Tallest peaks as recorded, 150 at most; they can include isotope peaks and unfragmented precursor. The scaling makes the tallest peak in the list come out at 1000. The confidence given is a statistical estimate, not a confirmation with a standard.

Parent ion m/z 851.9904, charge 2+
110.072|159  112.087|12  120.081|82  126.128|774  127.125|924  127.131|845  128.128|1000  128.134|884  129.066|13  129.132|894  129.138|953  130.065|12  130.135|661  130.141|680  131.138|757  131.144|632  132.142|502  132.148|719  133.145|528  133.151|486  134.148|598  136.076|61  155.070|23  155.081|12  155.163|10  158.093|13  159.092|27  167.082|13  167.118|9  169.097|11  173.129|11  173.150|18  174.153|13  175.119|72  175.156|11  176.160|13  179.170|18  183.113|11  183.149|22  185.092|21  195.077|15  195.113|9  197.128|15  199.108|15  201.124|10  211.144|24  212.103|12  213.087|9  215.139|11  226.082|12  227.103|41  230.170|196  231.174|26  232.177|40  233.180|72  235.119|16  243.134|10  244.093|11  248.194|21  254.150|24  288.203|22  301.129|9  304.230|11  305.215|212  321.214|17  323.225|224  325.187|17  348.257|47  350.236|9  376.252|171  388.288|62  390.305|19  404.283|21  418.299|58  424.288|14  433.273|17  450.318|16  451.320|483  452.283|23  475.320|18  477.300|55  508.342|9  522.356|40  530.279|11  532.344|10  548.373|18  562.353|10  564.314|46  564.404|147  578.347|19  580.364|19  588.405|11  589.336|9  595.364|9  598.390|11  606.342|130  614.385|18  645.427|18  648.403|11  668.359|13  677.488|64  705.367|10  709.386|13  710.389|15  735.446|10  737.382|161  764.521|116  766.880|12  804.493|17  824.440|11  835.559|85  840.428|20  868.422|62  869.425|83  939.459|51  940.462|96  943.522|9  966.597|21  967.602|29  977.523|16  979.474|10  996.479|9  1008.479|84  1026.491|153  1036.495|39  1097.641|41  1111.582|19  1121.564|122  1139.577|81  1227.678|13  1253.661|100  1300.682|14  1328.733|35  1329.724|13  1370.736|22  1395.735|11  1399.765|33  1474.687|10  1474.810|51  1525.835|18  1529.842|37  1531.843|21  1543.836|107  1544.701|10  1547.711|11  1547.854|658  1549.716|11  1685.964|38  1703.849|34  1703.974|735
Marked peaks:
  451.320 y1+ +K[TMTpro]
  564.404 y2+ +L
  677.488 y3+ +L
  764.521 y4+ +S
  835.559 y5+ +A
  966.597 y6+ +M
  1097.641 y7+ +M
  376.252 b1+ +[TMTpro]-A
  477.300 b2+ +T
  606.342 b3+ +E
  737.382 b4+ +M
  868.422 b5+ +M
  939.459 b6+ +A
  1026.491 b7+ +S
  1139.577 b8+ +L
  1008.479 b7-H2O+
  1121.564 b8-H2O+
  348.257 a1+
  578.347 a3+
  709.386 a4+
  840.428 a5+
  1111.582 a8+
  305.215 cleaved tag
  126.128 tag reporter
  127.125 tag reporter
  127.131 tag reporter
  128.128 tag reporter
  128.134 tag reporter
  129.132 tag reporter
  129.138 tag reporter
  130.135 tag reporter
  130.141 tag reporter
  131.138 tag reporter
  131.144 tag reporter
  132.142 tag reporter
  132.148 tag reporter
  133.145 tag reporter
  133.151 tag reporter
  134.148 tag reporter
Ranked matches:
#1 [TMTpro]-ATEMMASLLK[TMTpro] [high, 99%]
Elemental formula: C62[13C]14H133N13[15N]4O21S2
Share of listed intensity explained: 76%
Cleavages seen: 9 of 9
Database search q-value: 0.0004
Order not shown by the fragments: none

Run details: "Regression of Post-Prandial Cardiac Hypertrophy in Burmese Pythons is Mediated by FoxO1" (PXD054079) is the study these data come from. Sample species: Python bivittatus. Conditions of this sample: material: heart ventricle tissue; mixed: pooled feeding timepoints (TMT multiplex). Proteolysis: trypsin. Instrument: Q Exactive HF-X. Fragment peaks have been charge-reduced to 1+ wherever their charge could be determined.